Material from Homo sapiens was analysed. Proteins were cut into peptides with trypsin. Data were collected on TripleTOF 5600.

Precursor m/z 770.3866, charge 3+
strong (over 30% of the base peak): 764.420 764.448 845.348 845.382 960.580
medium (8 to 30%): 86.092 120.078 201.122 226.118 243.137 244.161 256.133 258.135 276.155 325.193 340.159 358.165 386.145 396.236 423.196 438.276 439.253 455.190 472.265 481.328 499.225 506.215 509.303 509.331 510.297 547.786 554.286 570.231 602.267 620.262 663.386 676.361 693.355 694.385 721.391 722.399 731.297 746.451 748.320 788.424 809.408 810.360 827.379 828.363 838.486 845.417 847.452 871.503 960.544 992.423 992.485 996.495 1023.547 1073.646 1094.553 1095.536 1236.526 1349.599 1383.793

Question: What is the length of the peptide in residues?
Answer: The peptide is 21 residues long.

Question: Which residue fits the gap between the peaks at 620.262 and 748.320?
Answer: The peaks are 128.058 apart, matching glutamine (Q) with residue mass 128.059.

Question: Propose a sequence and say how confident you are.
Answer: APLNIPGTPVLEDFPQNDDEK (99%)

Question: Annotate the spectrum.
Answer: y2 (276.155), y4 (506.215), y5 (620.262), y6 (748.320), y7 (845.348), y8 (992.423), y10 (1236.526), y11 (1349.599), b5 (509.303), b7 (663.386), b8 (764.420), b10 (960.544), b11 (1073.646), y6-NH3 (731.297), int(PGT) (256.133), int(LED) (358.165), int(PLNI) (438.276), int(PQND) (455.190), int(PVLED) (554.286), immonium F (120.078)